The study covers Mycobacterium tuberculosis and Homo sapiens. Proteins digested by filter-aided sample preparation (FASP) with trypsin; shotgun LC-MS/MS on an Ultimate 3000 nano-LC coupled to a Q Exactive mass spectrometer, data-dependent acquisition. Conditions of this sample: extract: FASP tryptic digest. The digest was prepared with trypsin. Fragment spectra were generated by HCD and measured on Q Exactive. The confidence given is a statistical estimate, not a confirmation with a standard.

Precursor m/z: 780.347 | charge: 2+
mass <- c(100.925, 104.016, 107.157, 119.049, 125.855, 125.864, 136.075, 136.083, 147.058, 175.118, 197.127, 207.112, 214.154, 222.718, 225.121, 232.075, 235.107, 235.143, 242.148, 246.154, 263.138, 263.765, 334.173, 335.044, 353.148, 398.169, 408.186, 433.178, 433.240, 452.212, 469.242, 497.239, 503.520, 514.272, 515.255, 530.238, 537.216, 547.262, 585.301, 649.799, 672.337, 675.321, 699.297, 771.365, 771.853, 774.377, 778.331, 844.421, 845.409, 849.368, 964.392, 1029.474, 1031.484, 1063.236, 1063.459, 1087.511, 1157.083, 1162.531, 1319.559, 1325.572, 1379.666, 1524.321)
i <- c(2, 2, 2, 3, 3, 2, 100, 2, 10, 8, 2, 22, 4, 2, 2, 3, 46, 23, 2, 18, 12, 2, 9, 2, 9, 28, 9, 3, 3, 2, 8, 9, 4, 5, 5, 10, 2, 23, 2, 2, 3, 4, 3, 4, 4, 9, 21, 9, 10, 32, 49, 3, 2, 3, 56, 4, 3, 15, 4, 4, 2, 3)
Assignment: YAYVVDACQPTC(+71.04)R 0.70
Annotated peaks:
| m/z | ion |
|---|---|
| 136.075 | Y immonium |
| 1063.459 | y9 |
| 964.392 | y8 |
| 235.107 | b2 |
| 849.368 | y7 |
| 398.169 | b3 |
| 235.143 | YV-CO internal |
| 547.262 | y4 |
| 207.112 | a2 |
| 778.331 | y6 |
| 1162.531 | y10 |
| 263.138 | YV internal |
| 530.238 | y4-NH3 |
| 497.239 | b4 |
| 334.173 | AYV internal |
| 175.118 | y1 |
| 469.242 | a4 |
| 675.321 | y5 |
| 232.075 | CQ internal |
| 433.240 | AYVV internal |